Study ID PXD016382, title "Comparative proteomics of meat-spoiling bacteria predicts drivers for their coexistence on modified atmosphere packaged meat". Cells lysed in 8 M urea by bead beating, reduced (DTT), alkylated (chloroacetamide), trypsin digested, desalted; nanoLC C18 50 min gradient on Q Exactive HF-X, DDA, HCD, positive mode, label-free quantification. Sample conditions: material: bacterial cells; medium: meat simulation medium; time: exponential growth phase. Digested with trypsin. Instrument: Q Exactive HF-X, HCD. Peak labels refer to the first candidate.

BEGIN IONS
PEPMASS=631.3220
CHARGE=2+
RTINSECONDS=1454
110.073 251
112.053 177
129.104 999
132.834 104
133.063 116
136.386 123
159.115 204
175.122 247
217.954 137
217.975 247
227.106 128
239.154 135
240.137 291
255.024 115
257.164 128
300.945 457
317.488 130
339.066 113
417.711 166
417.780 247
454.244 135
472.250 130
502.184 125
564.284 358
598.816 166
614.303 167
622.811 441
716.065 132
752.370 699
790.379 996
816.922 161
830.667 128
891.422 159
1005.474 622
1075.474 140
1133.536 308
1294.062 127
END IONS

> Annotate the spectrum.
175.12: y1
239.15: b2-18
240.14: b2-17
257.16: b2
454.24: b4-18
472.25: b4
564.28: y4
622.81: precursor-17^2+
790.38: y6
891.42: y7
1005.47: y8
1133.54: y9

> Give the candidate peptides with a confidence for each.
KQNTPEPYER - 0.99